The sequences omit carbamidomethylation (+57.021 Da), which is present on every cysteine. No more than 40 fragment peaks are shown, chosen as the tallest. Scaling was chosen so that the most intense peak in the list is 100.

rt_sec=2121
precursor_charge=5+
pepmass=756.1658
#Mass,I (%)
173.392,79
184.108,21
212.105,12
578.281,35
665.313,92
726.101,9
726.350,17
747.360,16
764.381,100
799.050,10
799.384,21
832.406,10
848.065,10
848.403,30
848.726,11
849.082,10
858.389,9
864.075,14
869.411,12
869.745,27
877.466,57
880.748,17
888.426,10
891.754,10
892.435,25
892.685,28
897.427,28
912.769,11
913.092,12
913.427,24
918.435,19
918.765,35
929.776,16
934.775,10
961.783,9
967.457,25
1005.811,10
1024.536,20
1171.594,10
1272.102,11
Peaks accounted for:
* 184.11 = a2
* 212.11 = b2
* 578.28 = y6
* 665.31 = y7
* 747.36 = y8-NH3
* 764.38 = y8
* 848.40 = b17-NH3 2+
* 869.41 = b26 3+
* 869.75 = b26 3+ isotope
* 877.47 = y9
* 918.44 = b27 3+
* 918.77 = b27 3+ isotope
* 967.46 = b28 3+
* 1024.54 = y10
* 1171.59 = y11
What it could be:
* NPPAGSYHLGTIAM[Oxidation]ANTGKPHSN[Deamidated]GSQFFIVSGTSGEK, 40%
* NPPAGSYHLGTIAM[Oxidation]ANTGKPHSNGSQ[Deamidated]FFIVSGTSGEK, 10%
* NPPAGSYHLGTIAM[Oxidation]AN[Deamidated]TGKPHSNGSQFFIVSGTSGEK, 5%

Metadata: Biological source: Ferrimicrobium acidiphilum DSM 19497. Sample details: run type: fraction series; strain: DSM 19497; material: cells; fraction: basic reverse phase fraction 02. Digestion protease: trypsin. Note that the data were acquired on Orbitrap Fusion with HCD fragmentation.